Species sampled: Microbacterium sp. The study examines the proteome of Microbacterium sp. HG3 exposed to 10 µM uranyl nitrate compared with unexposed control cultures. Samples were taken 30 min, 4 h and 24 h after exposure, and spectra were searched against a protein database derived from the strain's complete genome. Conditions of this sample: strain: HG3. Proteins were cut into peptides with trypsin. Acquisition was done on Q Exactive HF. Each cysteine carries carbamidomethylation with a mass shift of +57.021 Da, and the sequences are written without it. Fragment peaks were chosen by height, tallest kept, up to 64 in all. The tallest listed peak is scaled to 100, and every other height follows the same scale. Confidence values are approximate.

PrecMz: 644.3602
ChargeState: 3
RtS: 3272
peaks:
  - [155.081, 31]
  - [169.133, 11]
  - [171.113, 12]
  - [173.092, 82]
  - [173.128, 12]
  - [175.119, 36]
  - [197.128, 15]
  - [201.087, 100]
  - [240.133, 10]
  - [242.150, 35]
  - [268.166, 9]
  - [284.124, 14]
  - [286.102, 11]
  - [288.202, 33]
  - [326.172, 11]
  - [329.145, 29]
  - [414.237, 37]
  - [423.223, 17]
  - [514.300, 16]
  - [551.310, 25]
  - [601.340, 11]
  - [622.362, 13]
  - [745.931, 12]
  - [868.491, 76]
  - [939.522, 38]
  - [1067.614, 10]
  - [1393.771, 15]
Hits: {"AEAGLPPVEKAPGLSPELR": "99%"}
Formula: C86H143N23O27; Explained intensity: 79%; Cleavages seen: 9 of 18; Observed mass: 1930.059 Da; Residues the ladder does not order: A1-E2, A3-G4, L5-E9, P12-L14, P16-E17
Fragment annotation: {"internal-PG": 155.081, "internal-PV-CO": 169.133, "internal-GL": 171.113, "a2": 173.092, "y1": 175.119, "internal-PV": 197.128, "b2": 201.087, "internal-AGL": 242.150, "internal-GLP": 268.166, "y2": 288.202, "internal-PVE": 326.172, "b4": 329.145, "internal-PPVE": 423.223, "y4": 514.300, "y5": 601.340, "y8": 868.491, "y9": 939.522, "y10": 1067.614}